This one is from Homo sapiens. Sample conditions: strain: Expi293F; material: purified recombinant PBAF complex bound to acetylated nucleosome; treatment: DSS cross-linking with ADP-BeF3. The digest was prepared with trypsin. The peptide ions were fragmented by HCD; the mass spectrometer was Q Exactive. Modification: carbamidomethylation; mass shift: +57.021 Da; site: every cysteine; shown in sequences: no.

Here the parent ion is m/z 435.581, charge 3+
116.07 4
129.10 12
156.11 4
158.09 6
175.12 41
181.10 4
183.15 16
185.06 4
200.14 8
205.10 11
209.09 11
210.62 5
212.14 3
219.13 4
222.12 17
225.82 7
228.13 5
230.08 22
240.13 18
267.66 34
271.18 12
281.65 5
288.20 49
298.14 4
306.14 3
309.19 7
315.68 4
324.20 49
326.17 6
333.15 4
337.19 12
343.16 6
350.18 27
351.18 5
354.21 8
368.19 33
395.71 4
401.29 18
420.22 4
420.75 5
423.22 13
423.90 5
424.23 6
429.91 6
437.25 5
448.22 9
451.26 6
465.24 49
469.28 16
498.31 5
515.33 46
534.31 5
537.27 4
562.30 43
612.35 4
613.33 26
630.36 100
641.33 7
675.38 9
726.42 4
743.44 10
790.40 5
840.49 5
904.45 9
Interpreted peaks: {"288.20": "y2", "515.33": "y4", "175.12": "y1", "401.29": "y3", "271.18": "y2-NH3", "904.45": "b9", "429.91": "precursor-NH3+++", "158.09": "y1-NH3", "790.40": "b8", "498.31": "y4-NH3"}
Putative peptide: APPNALPENLLR (strong, 90%)
Calculated monoisotopic mass: 1303.7248 Da; Share of listed intensity explained: 22%; Cleavages seen: 4 of 11; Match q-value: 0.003; Protein: Histone-lysine N-methyltransferase MECOM (MECOM, Q03112)